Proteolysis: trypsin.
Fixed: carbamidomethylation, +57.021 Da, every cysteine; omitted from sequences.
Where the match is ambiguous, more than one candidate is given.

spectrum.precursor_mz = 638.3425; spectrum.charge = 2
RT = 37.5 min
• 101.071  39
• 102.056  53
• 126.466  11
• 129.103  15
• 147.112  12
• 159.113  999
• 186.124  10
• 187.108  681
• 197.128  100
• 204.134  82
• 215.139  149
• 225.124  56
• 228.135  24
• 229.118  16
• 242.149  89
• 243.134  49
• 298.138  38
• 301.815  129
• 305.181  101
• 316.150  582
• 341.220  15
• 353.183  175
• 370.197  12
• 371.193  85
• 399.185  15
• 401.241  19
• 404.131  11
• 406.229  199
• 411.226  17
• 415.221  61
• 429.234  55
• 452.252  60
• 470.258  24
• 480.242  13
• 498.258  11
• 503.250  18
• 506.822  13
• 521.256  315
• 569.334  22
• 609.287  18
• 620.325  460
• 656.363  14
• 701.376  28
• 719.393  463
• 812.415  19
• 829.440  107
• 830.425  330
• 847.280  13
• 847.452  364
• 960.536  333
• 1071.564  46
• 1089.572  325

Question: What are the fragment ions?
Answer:
147.112 → y1 +K
204.134 → y2 +G
305.181 → y3 +T
406.229 → y4 +T
521.256 → y5 +D
620.325 → y6 +V
719.393 → y7 +V
847.452 → y8 +Q
960.536 → y9 +I
1089.572 → y10 +E
187.108 → b2 +SV
316.150 → b3 +E
429.234 → b4 +I
656.363 → b6 +QV
129.103 → y1-H2O
186.124 → y2-H2O
503.250 → y5-H2O
701.376 → y7-H2O
829.440 → y8-H2O
830.425 → y8-NH3
415.221 → y8-H2O(2+)
1071.564 → y10-H2O
298.138 → b3-H2O
411.226 → b4-H2O
159.113 → a2
401.241 → a4
215.139 → internal EI-CO
225.124 → internal EI-H2O
228.135 → internal QV
229.118 → internal VE
242.149 → internal IQ
243.134 → internal EI
341.220 → internal IQV
353.183 → internal EIQ-H2O
371.193 → internal EIQ
470.258 → internal VEIQ
101.071 → Q immonium
102.056 → E immonium

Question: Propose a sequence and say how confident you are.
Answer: SVEIQVVDTTGK, probability 99%

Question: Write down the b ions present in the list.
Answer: b2, b3, b4 and b6.

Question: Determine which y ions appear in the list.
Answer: y1, y2, y3, y4, y5, y6, y7, y8, y9 and y10.